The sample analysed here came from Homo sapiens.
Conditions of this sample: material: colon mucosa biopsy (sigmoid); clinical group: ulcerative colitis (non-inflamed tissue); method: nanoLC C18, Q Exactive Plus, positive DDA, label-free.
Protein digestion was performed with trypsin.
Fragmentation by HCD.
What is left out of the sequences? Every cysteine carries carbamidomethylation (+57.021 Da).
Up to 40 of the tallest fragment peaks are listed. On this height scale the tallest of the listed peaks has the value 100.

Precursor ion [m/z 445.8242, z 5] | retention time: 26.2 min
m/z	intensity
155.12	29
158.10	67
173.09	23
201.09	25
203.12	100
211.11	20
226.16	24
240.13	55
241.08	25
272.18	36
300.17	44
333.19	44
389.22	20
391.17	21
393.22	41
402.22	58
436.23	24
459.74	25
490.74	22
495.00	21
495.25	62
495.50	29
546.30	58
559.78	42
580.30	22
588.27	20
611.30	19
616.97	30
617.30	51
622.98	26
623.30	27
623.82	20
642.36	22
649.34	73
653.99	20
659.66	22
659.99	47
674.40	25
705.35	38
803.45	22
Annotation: 546.30 -> y4; 674.40 -> y5 +K; 803.45 -> y6 +E; 402.22 -> y6^2; 459.74 -> y7^2 +D; 559.78 -> y9^2 +AE; 623.82 -> y10^2 +K; 705.35 -> y11^2 +Y; 622.98 -> y15^3; 393.22 -> y6-H2O^2; 203.12 -> a2
Putative IDs:
* MVQEAEKYKAEDEKQRDK, probability 90%
Mods: none | Calculated monoisotopic mass: 2224.0794 Da | Precursor error: +2.3 ppm | Share of listed intensity explained: 33% | Bonds covered: 8 of 17 | Observed mass: 2224.085 Da | Stretches of unproven order: M1-Q3, E4-K7, A10-E11, Q15-K18